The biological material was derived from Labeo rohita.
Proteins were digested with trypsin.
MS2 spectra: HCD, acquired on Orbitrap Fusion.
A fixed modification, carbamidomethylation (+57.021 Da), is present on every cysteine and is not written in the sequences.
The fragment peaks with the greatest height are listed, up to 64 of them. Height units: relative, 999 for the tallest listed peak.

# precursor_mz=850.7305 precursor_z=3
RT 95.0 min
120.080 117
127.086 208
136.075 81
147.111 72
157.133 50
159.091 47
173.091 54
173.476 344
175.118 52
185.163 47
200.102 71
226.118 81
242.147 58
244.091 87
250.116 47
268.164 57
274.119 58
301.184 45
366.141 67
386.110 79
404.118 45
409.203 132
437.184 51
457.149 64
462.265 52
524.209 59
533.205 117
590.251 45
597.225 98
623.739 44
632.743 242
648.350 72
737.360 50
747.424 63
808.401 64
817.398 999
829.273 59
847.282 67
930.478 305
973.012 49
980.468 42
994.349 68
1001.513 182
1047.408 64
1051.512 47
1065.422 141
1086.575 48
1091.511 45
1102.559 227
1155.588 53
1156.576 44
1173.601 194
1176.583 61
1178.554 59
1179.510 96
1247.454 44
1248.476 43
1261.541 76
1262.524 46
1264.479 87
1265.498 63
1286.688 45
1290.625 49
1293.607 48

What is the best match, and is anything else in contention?
ENCAENEFAQALATAIPEESLSR [99%]

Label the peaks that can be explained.
y1+ at 175.118, y4+ at 462.265, y7+ at 817.398, y7++ at 409.203, y8+ at 930.478, y9+ at 1001.513, y10+ at 1102.559, y11+ at 1173.601, y12+ at 1286.688, b2+ at 244.091, b3+ at 404.118, b7+ at 847.282, b8+ at 994.349, b11+ at 1264.479, y11-H2O+ at 1155.588, y11-NH3+ at 1156.576, b3-H2O+ at 386.110, b4-H2O+ at 457.149, b7-H2O+ at 829.273, b11-NH3+ at 1247.454, internal AT at 173.091, internal AQ at 200.102, F immonium at 120.080

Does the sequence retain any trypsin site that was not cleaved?
None present.

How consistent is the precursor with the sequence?
The calculated m/z equals 850.7307; accordingly, the error equals -0.3 ppm.